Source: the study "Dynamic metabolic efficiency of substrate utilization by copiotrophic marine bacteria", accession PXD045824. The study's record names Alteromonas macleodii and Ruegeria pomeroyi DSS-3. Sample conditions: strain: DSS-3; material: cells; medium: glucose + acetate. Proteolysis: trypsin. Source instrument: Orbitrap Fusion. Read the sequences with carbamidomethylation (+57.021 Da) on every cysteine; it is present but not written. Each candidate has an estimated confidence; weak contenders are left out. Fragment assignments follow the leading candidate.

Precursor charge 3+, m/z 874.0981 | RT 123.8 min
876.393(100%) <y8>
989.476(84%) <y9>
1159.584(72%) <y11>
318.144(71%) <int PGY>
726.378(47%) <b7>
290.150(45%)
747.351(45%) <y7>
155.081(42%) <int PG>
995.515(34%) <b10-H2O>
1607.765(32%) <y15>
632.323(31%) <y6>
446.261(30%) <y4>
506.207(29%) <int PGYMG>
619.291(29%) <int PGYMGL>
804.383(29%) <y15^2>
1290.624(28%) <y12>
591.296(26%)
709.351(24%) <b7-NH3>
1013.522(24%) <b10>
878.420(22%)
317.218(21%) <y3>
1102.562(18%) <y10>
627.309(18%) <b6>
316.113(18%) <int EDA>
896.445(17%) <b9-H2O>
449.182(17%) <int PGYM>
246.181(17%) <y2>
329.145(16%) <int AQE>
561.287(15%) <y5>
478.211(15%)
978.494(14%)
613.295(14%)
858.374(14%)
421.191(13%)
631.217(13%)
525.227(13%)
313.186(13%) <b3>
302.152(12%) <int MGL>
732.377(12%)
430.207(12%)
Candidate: IAQEANVSTVPGYMGLIEDADEAVK
Assignment confidence: high, 99%
Modified residues: none
Cleavages seen: 15 of 24
Source protein: Propionyl-CoA carboxylase alpha chain (pccA, Q5LUF3)
Protein positions: 122-146
Protein's organism: Ruegeria pomeroyi
Neutral mass: 2619.272 Da